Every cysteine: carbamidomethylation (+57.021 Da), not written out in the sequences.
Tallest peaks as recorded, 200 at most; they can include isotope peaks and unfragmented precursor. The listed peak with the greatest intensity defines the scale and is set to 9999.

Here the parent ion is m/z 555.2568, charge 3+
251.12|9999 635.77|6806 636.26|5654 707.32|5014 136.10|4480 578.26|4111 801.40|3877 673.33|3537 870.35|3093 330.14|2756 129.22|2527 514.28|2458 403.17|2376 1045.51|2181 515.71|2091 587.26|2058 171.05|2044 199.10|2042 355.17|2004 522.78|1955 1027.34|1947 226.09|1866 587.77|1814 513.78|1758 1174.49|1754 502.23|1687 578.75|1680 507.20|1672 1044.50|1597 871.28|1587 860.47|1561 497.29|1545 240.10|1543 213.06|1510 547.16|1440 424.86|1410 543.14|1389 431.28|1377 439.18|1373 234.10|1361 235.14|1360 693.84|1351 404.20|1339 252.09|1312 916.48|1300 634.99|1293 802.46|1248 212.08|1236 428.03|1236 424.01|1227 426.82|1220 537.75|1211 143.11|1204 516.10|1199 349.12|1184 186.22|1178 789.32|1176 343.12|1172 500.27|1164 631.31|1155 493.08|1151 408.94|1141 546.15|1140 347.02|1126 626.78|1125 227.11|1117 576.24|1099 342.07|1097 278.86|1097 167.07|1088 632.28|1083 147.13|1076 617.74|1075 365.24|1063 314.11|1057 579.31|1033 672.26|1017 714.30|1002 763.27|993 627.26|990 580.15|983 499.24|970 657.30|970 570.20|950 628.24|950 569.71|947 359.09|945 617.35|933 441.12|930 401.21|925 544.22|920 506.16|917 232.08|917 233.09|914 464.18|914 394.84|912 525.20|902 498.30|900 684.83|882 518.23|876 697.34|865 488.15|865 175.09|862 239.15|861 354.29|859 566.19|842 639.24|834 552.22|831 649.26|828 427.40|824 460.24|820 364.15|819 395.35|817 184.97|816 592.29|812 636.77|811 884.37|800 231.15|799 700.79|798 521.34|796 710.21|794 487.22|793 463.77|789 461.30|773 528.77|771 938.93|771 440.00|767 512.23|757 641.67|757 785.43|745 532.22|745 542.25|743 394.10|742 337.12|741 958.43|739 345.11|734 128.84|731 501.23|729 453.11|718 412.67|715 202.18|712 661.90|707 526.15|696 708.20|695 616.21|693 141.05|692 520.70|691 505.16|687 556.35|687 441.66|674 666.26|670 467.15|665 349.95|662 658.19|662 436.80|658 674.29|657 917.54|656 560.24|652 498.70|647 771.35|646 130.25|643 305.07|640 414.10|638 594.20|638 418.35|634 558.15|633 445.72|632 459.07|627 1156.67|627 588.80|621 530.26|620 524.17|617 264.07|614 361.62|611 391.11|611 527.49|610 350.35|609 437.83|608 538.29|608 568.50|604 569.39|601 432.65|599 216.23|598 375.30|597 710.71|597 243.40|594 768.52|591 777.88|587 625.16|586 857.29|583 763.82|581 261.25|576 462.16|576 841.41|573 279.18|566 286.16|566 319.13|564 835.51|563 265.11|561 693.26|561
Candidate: DYDPEQN(deam)KGNVLDR
Conf.: very likely, 90%
Lower-ranked matches: DYDPEQNKGN(deam)VLDR - long shot, 5%
Localization is not certain.
Formula: C69H106N20O28
Share of listed intensity explained: 22%
Bonds covered: 11 of 13
Species: Trichodesmium erythraeum
Interpreted peaks (best match):
ion	m/z
y1	175.09
y3	403.17
y4	502.23
y5	616.21
y6	673.33
y7	801.40
y7^2	401.21
y8	916.48
y9	1044.50
y9^2	522.78
y10^2	587.26
y11^2	635.77
b2	279.18
b3	394.10
b11^2	631.31
y10-18^2	578.26
a2	251.12
imm Y	136.10
y6 M+1	674.29
y7 M+1	802.46
y8 M+1	917.54

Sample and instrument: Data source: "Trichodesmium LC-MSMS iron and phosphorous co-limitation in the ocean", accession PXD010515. Biological source: Trichodesmium erythraeum IMS101. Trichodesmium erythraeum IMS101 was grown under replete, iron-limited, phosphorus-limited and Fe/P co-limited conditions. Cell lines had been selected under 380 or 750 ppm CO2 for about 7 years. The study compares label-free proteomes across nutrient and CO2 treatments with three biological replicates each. Recorded for this sample: strain: IMS101. The proteins were cleaved with trypsin. Spectrometer: Orbitrap Fusion. Fragment masses are of low resolution, good to about 0.5 m/z.